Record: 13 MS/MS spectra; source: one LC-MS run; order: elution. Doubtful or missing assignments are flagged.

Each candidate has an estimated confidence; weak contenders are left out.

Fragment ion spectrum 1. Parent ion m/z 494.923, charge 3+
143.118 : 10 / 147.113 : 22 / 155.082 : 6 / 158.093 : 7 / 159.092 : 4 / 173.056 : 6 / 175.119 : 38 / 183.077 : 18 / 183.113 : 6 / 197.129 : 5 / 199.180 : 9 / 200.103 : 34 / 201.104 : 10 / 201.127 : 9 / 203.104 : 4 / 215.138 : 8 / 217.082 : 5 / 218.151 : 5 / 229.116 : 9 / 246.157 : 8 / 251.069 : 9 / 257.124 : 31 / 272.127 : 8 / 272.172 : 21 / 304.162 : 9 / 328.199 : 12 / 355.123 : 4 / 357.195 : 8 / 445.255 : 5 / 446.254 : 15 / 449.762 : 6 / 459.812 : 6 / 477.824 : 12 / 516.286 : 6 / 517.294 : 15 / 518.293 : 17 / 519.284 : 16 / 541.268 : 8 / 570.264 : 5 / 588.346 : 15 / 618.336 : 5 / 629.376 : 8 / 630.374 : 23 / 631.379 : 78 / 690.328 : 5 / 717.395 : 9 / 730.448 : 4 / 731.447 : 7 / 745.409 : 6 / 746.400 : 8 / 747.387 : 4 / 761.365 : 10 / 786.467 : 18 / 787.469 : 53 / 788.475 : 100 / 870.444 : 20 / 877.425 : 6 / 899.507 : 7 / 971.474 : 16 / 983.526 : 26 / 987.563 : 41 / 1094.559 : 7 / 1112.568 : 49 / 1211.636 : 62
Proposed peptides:
#1 DGVVEITGK[+14.0157]HEER (0.85)
Order not shown by the fragments: D1-G2, T7-K9, H10-E11
Peak labels:
y1-NH3+	158.093
b2+	173.056
y1+	175.119
b3+	272.127
y2+	304.162
y4+	570.264
y7+	870.444
y8+	983.526
y9-H2O+	1094.559
y9+	1112.568
y10+	1211.636

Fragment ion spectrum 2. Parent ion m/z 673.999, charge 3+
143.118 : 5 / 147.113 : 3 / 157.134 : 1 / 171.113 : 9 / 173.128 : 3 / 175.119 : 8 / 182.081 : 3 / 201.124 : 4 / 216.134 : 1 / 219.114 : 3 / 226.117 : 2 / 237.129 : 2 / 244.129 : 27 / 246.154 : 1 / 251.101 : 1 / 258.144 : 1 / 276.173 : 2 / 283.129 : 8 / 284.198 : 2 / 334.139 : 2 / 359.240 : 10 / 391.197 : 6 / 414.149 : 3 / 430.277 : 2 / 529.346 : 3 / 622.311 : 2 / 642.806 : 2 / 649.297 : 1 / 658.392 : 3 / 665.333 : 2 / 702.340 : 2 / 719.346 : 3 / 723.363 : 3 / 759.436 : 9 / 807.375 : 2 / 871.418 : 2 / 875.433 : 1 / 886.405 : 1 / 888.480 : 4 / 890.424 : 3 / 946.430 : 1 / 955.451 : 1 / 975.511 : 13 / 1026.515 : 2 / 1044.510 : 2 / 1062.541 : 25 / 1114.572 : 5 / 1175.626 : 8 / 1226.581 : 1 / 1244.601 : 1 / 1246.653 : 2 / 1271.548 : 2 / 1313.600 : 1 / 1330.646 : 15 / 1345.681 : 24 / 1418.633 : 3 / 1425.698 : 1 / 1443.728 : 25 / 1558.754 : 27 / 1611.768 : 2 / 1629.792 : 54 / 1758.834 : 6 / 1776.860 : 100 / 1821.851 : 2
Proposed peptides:
#1 SK[+27.9949]FADLSEAANRNNDALR (0.90)
Order not shown by the fragments: S1-K2, A9-D15, A16-L17
Peak labels:
int(LS-CO)	173.128
y1+	175.119
int(LS)	201.124
a2+	216.134
int(FA)	219.114
b2-H2O+	226.117
b2+	244.129
int(FAD)	334.139
y3+	359.240
b3+	391.197
y11++	622.311
y9-NH3+	1026.515
y10+	1114.572
y11-NH3+	1226.581
y12+	1330.646
y13+	1443.728
y14+	1558.754
y15-H2O+	1611.768
y15+	1629.792
y16+	1776.860

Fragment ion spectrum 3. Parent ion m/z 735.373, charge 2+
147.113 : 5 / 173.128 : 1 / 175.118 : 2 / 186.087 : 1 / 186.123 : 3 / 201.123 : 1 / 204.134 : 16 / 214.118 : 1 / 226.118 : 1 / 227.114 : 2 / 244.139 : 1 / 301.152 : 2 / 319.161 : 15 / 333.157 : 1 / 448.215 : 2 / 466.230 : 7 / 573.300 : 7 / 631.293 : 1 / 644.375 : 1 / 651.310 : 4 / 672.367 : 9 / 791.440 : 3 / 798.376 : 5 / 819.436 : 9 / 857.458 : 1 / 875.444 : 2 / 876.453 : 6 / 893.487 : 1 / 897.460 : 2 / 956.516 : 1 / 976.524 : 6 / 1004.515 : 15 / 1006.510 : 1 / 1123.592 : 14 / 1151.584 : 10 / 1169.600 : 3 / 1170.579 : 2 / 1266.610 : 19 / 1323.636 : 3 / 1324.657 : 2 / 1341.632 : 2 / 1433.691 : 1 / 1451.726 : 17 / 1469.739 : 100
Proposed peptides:
#1 SRSIEVFGQFN[+0.9840]GK (0.99)
Order not shown by the fragments: S1-R2, S3-E5
Peak labels:
y1+	147.113
int(SI-CO)	173.128
int(GQ)	186.087
y2-H2O+	186.123
int(SI)	201.123
y2+	204.134
b2-NH3+	227.114
b2+	244.139
y3-H2O+	301.152
y3+	319.161
int(FGQ)	333.157
y4+	466.230
b5+	573.300
a6+	644.375
y6+	651.310
b6+	672.367
a7+	791.440
y7+	798.376
b7+	819.436
b8+	876.453
a9+	976.524
b9+	1004.515
a10+	1123.592
b10+	1151.584
b11+	1266.610
b12+	1323.636
precursor+	1469.739

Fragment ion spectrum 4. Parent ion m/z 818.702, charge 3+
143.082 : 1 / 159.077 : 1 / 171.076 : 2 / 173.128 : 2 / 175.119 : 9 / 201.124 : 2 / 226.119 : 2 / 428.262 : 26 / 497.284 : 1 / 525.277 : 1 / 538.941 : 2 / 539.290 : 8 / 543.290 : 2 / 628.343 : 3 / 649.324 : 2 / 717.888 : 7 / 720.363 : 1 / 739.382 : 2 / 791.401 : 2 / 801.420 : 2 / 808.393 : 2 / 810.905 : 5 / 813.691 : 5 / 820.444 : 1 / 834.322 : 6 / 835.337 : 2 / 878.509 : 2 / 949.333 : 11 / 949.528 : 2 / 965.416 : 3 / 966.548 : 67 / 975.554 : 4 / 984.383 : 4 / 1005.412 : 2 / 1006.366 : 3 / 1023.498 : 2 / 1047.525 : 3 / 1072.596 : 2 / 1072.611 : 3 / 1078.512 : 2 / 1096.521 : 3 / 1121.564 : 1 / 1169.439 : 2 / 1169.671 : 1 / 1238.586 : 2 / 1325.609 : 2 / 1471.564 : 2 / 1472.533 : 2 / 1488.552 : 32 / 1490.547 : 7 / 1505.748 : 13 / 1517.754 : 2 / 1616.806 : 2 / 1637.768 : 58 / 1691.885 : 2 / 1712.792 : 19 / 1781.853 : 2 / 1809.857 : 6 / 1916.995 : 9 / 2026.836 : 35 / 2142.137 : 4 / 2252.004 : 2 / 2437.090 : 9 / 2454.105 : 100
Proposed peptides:
#1 RC[+57.0215]ELC[+57.0215]DDGYFGDPLGRN[+0.9840]GPVR (0.90)
Order not shown by the fragments: R1-D6, F10-D12, P13-R16, G18-V20
Peak labels:
y1+	175.119
y4+	428.262
int(PLGRN[+0.9840])	539.290
y5+	543.290
y7-NH3+	739.382
b6+	834.322
y9-NH3+	949.528
y9+	966.548
b17-NH3++	1005.412
b8+	1006.366
y11-NH3+	1121.564
b9+	1169.439
b12+	1488.552
y14+	1505.748
b17+	2026.836
precursor+	2454.105

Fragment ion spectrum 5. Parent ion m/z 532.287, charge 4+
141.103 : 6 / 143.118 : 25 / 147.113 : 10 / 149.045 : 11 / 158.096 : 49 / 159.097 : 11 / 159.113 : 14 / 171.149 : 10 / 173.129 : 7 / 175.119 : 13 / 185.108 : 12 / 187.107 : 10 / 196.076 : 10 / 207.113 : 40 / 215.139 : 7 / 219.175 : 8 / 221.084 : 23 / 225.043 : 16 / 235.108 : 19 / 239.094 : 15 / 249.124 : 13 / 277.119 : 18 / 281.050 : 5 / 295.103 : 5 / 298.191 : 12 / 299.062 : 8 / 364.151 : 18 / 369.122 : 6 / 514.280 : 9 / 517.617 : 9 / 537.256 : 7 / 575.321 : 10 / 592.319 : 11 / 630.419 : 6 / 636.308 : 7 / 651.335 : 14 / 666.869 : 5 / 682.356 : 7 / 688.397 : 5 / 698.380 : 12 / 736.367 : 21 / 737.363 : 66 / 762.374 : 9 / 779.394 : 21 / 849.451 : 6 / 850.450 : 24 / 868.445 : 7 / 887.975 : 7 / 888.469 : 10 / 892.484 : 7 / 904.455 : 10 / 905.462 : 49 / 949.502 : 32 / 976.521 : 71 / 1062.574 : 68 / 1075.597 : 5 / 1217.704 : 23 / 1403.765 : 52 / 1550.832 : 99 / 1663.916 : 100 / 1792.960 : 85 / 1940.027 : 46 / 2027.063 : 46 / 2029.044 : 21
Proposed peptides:
#1 VSFELFADK[+14.0157]VPK[+14.0157]TAENFR (0.85)
Order not shown by the fragments: P11-K12, A14-F17
Peak labels:
a2+	159.113
y1+	175.119
b2+	187.107
int(SF-CO)	207.113
int(SF)	235.108
int(FE-CO)	249.124
int(FE)	277.119
int(SFE)	364.151
y13+++	517.617
y5+	636.308
y11++	666.869
y6+	737.363
y15-H2O++	887.975
y15-NH3++	888.469
y8+	976.521
y9+	1075.597
y10+	1217.704
y12+	1403.765
y13+	1550.832
y14+	1663.916
y15+	1792.960
y16+	1940.027
y17+	2027.063

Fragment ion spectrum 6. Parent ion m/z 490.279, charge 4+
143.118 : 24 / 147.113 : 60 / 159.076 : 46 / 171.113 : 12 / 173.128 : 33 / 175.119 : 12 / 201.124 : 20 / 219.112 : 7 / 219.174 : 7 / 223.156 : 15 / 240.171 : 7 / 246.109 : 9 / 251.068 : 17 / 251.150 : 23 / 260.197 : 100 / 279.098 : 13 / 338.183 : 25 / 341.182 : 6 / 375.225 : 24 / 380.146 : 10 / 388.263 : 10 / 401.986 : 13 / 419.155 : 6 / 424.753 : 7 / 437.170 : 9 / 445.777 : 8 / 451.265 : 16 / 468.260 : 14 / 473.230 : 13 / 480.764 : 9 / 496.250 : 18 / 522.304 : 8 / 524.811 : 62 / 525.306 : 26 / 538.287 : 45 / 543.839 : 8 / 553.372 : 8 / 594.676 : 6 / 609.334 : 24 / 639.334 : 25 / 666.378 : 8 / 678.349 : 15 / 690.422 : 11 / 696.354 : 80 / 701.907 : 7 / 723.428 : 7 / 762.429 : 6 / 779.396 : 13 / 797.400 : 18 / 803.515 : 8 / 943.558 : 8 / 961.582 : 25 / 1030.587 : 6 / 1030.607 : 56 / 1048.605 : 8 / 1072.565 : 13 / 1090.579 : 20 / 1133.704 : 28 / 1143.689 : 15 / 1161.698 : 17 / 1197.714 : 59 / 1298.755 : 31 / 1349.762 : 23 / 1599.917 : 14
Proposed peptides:
#1 SASLHLPK[+14.0157]LSITGTYDLK (0.85)
Order not shown by the fragments: S1-A2, P7-K8
Peak labels:
y1+	147.113
b2+	159.076
int(SL-CO)	173.128
int(SL)	201.124
int(LH-CO)	223.156
int(PK[+14.0157])	240.171
b3+	246.109
int(LH)	251.150
y2+	260.197
int(YD)	279.098
int(SLH)	338.183
b4-H2O+	341.182
y3+	375.225
int(TYD)	380.146
b8++	424.753
int(SLHL)	451.265
a5+	468.260
b5+	496.250
b10++	524.811
y4+	538.287
int(PK[+14.0157]LSI)	553.372
b6+	609.334
y5+	639.334
y12-H2O++	666.378
y6-H2O+	678.349
y6+	696.354
b14-H2O++	701.907
y7-H2O+	779.396
y7+	797.400
b9+	961.582
b10-H2O+	1030.607
b10+	1048.605
a11+	1133.704
b11-H2O+	1143.689
b11+	1161.698
y12+	1349.762
y14+	1599.917

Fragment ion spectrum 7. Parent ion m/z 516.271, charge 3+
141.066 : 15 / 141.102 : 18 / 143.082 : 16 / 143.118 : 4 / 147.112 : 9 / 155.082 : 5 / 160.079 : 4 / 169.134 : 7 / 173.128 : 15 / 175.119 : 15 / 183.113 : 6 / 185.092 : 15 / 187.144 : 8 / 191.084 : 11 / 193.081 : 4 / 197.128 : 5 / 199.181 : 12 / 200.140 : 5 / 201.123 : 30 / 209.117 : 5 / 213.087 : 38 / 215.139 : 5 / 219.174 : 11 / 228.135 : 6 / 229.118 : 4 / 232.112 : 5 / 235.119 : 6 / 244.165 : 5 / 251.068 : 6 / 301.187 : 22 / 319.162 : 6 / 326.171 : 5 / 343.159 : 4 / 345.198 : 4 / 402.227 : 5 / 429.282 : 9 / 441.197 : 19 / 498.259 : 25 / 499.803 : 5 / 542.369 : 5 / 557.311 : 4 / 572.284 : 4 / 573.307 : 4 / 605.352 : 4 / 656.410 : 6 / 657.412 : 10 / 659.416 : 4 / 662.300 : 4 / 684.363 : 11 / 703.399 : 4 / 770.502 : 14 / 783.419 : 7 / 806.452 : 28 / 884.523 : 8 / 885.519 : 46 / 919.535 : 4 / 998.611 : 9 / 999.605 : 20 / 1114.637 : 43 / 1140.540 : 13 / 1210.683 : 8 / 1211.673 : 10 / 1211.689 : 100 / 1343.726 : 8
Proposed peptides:
#1 ISM[+15.9949]SDIDLNLKGPK (0.85)
Peptide ends: one end was not made by the enzyme | Order not shown by the fragments: I1-S2, M3-I6, D7-L8
Peak labels:
y1+	147.112
a2+	173.128
b2-H2O+	183.113
b2+	201.123
y2+	244.165
y3+	301.187
y4+	429.282
y5+	542.369
y6+	656.410
y8+	884.523

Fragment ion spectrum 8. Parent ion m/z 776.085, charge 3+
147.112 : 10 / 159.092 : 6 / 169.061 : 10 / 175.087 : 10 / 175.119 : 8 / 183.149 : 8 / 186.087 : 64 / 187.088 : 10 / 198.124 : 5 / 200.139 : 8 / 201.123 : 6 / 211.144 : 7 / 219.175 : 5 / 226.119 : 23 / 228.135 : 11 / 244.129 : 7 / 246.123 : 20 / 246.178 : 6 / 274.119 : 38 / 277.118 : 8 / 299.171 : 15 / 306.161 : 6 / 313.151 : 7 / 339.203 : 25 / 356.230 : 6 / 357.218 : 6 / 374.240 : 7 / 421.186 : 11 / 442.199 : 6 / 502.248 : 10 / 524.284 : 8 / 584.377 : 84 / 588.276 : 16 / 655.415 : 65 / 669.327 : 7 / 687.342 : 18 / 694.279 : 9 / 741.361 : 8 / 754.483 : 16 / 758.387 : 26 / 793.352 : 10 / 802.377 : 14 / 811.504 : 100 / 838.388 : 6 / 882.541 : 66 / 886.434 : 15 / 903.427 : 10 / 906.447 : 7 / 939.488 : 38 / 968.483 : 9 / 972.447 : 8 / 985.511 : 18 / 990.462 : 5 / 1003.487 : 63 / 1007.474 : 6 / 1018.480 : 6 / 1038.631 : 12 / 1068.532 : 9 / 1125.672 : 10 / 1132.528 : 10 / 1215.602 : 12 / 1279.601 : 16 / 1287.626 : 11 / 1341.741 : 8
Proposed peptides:
#1 ANLPQSFQVDTSK[+27.9949]AGVAPLQVK (0.90)
Order not shown by the fragments: A1-N2, P4-Q5, S6-F7, D10-T11, P18-L19
Peak labels:
y1+	147.112
b2-NH3+	169.061
int(LP-CO)	183.149
b2+	186.087
b2+ M+1	187.088
int(PQ-CO)	198.124
int(NL-CO)	200.139
int(LP)	211.144
int(PQ)	226.119
int(NL)	228.135
int(SK[+27.9949])	244.129
y2+	246.178
b3+	299.171
int(PQS)	313.151
int(LPQ)	339.203
y3-H2O+	356.230
y3-NH3+	357.218
y3+	374.240
b5+	524.284
y5+	584.377
int(PQSFQ)	588.276
y6+	655.415
int(PQSFQV)	687.342
b7-NH3+	741.361
y7+	754.483
b7+	758.387
y8+	811.504
y9+	882.541
b8+	886.434
b9-NH3+	968.483
b9+	985.511
y10+	1038.631
y11+	1125.672
y13+	1341.741

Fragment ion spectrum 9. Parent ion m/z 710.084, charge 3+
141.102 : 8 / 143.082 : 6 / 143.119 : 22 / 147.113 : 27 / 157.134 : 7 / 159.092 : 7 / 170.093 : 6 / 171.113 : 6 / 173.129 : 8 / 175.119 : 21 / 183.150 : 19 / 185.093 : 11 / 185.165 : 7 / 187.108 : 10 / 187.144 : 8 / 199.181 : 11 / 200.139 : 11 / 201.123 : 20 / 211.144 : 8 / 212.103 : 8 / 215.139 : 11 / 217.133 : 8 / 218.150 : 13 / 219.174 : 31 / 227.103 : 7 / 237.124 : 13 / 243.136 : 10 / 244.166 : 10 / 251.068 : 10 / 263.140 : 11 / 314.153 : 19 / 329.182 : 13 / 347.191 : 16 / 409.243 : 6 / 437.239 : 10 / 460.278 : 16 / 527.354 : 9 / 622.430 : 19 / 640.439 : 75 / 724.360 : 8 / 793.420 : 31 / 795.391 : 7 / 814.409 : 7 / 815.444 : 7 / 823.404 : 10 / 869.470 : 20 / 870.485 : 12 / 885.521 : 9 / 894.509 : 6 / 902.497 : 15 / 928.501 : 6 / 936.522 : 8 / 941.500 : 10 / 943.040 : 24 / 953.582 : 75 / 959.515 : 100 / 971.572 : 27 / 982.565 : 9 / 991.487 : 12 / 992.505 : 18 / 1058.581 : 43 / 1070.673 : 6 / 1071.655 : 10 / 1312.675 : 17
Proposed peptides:
#1 LLK[+14.0157]ASIPFSVVGSNQLIEAK (0.35)
Peak labels:
y1+	147.113
int(IP-CO)	183.150
int(SV)	187.108
a2+	199.181
y2-H2O+	200.139
y2-NH3+	201.123
int(IP)	211.144
int(IE-CO)	215.139
y2+	218.150
int(IE)	243.136
y3-H2O+	329.182
y3+	347.191
y4+	460.278
b5+	527.354
b6-H2O+	622.430
b6+	640.439
y8+	902.497
y9-H2O+	941.500
b9-H2O+	953.582
y9+	959.515
b19-H2O++	982.565
y10+	1058.581
b10+	1070.673

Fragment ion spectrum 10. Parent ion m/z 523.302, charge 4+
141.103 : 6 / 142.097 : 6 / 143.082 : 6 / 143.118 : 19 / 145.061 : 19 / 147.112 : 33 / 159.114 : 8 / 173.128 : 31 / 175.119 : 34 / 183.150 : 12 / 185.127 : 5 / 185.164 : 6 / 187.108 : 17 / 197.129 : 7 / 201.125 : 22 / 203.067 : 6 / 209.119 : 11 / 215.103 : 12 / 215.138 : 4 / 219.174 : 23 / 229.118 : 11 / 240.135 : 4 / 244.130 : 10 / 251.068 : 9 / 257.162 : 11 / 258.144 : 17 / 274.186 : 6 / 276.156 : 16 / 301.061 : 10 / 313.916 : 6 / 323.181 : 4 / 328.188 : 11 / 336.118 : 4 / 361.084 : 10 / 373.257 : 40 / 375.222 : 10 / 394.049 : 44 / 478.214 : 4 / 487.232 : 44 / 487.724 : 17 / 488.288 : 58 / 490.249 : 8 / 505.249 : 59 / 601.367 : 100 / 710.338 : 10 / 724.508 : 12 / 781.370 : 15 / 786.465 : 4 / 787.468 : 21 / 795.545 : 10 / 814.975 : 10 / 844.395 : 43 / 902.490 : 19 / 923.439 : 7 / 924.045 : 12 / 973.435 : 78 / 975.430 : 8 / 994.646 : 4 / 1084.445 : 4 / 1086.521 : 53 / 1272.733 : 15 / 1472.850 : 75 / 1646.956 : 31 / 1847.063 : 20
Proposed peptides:
#1 SGVSLAALK[+14.0157]K[+14.0157]ALAAAGYDVEK (0.60)
Peak labels:
b2+	145.061
y1+	147.112
b3+	244.130
y2-H2O+	258.144
y2+	276.156
y3+	375.222
y4+	490.249
y6+	710.338
y7+	781.370
y16-H2O++	814.975
y9+	923.439
y18++	924.045
y16+	1646.956
y18+	1847.063

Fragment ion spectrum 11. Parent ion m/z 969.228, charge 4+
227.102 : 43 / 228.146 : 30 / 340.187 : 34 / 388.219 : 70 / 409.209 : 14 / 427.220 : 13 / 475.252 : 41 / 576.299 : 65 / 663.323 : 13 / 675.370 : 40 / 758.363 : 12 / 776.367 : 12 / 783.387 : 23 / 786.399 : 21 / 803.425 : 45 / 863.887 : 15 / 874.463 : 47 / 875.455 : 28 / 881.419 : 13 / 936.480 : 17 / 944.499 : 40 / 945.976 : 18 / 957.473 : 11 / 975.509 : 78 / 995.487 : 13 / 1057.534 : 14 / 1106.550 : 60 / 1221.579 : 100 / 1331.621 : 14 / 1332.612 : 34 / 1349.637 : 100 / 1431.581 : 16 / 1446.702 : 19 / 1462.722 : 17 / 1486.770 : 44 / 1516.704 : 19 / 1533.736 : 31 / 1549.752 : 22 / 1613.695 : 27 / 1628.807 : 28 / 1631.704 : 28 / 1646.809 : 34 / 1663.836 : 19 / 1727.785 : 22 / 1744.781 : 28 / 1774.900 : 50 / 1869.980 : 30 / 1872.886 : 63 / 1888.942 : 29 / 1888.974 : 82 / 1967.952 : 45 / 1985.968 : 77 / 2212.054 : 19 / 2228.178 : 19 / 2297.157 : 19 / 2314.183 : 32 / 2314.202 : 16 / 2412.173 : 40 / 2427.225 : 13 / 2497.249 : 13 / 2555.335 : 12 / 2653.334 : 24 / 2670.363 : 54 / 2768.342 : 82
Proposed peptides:
#1 RAPS[+79.9663]VANVGSHC[+57.0215]DLSLKIPEISIQDMTAQVTSPSGK (0.80)
Peak labels:
int(PE)	227.102
b2+	228.146
int(IPE)	340.187
y4+	388.219
int(PEIS)	427.220
y5+	475.252
y6+	576.299
y7+	675.370
y8-NH3+	786.399
y8+	803.425
b16-H2O++	863.887
y9+	874.463
b18-H3PO4++	944.499
y10+	975.509
b20-H3PO4++	1057.534
y11+	1106.550
y12+	1221.579
y13-H2O+	1331.621
y13-NH3+	1332.612
y13+	1349.637
b13+	1431.581
b14-H3PO4+	1446.702
y14+	1462.722
b15-H3PO4+	1533.736
y15+	1549.752
b15-H2O+	1613.695
b15+	1631.704
b16-H3PO4+	1646.809
b16+	1744.781
b17-H3PO4+	1774.900
b17+	1872.886
y18+	1888.942
b18-H2O+	1967.952
b18+	1985.968
b20+	2212.054
b22-H3PO4+	2314.202
b22+	2412.173
b24-H3PO4+	2555.335
b24+	2653.334
b25-H3PO4+	2670.363
b25+	2768.342

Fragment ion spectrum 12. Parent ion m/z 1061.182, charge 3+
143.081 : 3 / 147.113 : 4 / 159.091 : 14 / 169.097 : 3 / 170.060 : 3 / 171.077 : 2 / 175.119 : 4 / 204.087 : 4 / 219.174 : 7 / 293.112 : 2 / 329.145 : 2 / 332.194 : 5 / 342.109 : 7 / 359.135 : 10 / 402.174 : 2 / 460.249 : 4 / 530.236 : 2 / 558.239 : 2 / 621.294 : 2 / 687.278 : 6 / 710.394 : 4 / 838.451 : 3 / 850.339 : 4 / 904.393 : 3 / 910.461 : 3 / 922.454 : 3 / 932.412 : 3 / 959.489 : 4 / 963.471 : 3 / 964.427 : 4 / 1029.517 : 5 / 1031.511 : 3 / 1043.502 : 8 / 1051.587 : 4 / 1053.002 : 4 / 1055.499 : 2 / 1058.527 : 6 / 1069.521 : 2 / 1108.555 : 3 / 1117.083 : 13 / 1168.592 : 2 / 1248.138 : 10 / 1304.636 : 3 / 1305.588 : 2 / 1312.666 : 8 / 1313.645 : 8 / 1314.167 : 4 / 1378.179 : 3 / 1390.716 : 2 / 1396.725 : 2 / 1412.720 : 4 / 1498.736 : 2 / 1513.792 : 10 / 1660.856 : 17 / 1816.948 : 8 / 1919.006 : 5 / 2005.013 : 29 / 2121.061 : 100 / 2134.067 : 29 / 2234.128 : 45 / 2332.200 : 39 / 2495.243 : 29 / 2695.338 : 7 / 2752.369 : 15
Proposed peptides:
#1 WGDAGAEYVVESTGVFTTMEK[+14.0157]AGAHLQGGAK (0.85)
Order not shown by the fragments: W1-D3, G14-V15, T18-E20, K21-A22, G23-A24, H25-L26, G28-A30
Peak labels:
y1+	147.113
immonium W	159.091
int(EY)	293.112
int(AGAE)	329.145
y4+	332.194
b3+	359.135
y5+	460.249
a6+	530.236
b6+	558.239
b7+	687.278
y7+	710.394
y9+	838.451
b8+	850.339
y19++	959.489
y11+	1051.587
precursor-NH3+++	1055.499
y21-H2O++	1058.527
y22-NH3++	1108.555
y22++	1117.083
y24++	1248.138
y25++	1312.666
y14+	1412.720
y15+	1513.792
y16+	1660.856
y18+	1816.948
y20+	2005.013
y21+	2134.067
y23+	2332.200
y24+	2495.243
y26+	2695.338
y27+	2752.369

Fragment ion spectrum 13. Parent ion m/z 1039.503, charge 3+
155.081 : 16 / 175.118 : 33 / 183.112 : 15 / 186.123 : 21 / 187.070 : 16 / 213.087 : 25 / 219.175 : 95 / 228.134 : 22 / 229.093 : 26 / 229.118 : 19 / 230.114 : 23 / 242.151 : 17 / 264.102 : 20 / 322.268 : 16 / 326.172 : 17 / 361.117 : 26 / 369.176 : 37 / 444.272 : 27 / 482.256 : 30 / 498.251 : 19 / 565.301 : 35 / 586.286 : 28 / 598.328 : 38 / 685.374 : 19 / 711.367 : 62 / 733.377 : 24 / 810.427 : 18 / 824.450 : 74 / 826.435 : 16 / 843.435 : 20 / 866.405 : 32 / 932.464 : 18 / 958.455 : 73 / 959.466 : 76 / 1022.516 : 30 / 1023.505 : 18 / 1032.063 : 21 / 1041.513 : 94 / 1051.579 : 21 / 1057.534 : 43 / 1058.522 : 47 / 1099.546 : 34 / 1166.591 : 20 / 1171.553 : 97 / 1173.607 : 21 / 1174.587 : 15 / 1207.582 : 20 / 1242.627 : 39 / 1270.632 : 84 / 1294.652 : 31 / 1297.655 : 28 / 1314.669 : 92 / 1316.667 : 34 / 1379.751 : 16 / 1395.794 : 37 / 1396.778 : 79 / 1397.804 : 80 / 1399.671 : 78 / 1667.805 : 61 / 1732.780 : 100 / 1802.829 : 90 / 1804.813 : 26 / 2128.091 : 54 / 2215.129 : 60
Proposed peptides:
#1 DLRNVSTGDVNVEM[+15.9949]NAAPGVDLTQLLNNM (0.90)
Peptide ends: one end was not made by the enzyme | Order not shown by the fragments: D1-L2, R3-V5, T7-G8, M14-A16, P18-N27, N28-M29
Peak labels:
b2+	229.118
y2+	264.102
y3-NH3+	361.117
int(PGVD)	369.176
b11++	586.286
b5+	598.328
b6+	685.374
b8+	843.435
b16++	866.405
b9+	958.455
b9+ M+1	959.466
b10+	1057.534
b11+	1171.553
b12+	1270.632
y12-NH3+	1297.655
y12+	1314.669
b13+	1399.671
b16-CH4SO+	1667.805
b17+	1802.829

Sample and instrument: The sample was sourced from Homo sapiens. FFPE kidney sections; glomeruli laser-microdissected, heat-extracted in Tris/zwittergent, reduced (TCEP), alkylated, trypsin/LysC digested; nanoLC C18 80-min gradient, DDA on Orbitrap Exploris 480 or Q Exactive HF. Experimental condition: material: laser-microdissected glomeruli (FFPE kidney biopsy); clinical group: C3 glomerulonephritis. Cleaved with trypsin.